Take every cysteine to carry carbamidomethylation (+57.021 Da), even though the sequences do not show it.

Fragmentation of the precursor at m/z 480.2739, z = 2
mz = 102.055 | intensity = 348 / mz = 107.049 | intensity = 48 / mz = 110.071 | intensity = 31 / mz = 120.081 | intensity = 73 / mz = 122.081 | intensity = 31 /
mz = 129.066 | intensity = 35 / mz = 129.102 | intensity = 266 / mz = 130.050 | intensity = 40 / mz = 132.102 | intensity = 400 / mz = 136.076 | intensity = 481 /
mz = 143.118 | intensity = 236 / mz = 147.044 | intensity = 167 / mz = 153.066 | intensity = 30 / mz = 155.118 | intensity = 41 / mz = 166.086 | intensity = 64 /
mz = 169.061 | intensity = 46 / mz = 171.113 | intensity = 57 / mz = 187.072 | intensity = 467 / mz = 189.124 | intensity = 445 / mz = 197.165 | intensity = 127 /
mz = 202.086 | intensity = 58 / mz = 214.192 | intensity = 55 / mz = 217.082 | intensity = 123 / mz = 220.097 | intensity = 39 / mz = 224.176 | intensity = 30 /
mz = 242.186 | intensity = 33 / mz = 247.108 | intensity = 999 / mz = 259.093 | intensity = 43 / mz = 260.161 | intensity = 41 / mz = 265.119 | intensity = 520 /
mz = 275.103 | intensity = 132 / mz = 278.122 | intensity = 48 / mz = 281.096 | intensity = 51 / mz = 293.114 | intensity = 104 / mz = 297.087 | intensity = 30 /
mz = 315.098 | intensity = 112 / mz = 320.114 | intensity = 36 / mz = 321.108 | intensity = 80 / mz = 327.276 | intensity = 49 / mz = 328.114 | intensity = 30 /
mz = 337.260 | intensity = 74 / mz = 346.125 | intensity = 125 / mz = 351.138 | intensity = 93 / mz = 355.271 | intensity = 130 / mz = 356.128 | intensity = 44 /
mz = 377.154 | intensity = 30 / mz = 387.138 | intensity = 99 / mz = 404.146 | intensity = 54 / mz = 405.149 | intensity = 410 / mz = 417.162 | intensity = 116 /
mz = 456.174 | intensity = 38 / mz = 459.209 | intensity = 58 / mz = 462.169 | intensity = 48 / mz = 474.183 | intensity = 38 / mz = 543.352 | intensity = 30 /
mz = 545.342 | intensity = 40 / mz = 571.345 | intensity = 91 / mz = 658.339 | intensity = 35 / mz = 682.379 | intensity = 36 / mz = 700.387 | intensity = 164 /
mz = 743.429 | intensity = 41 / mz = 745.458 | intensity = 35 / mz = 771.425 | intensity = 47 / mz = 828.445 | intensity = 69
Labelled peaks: 132.102 y1 +L; 189.124 y2 +G; 260.161 y3 +A; 242.186 b2 +KI; 355.271 b3 +I; 571.345 b5 +SE; 700.387 b6 +E; 771.425 b7 +A; 828.445 b8 +G; 171.113 y2-H2O; 224.176 b2-H2O; 337.260 b3-H2O; 682.379 b6-H2O; 214.192 a2; 327.276 a3; 543.352 a5; 743.429 a7; 328.114 SEE-H2O internal; 346.125 SEE internal; 417.162 SEEA internal; 459.209 ISEE internal; 102.055 imm. E
Putative IDs:
1) KIISEEAGL (prob. 0.99)
PTMs: none; Formula: C42H74N10O15; Precursor mass error: -0.3 ppm; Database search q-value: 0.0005; Source protein: CSD domain-containing protein (cey-3, P91398); Protein's organism: Caenorhabditis elegans; Specificity: one end was not made by the enzyme; Residues the ladder does not order: K1-I2, S4-E5

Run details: Material from Caenorhabditis elegans was analysed. Conditions of this sample: strain: syp-4::ha(ie29); gfp::cosa-1(meIs8); genotype: HA-tagged SYP-4, GFP-tagged COSA-1; material: meiotic nuclei from germline; time: young adult (48 hours after L1); medium: peptone-enriched nematode growth medium with E. coli OP50; treatment: bait: anti-HA antibody (SYP-4::HA); extract: anti-HA immunoprecipitation, in-gel digestion. enzyme=chymotrypsin.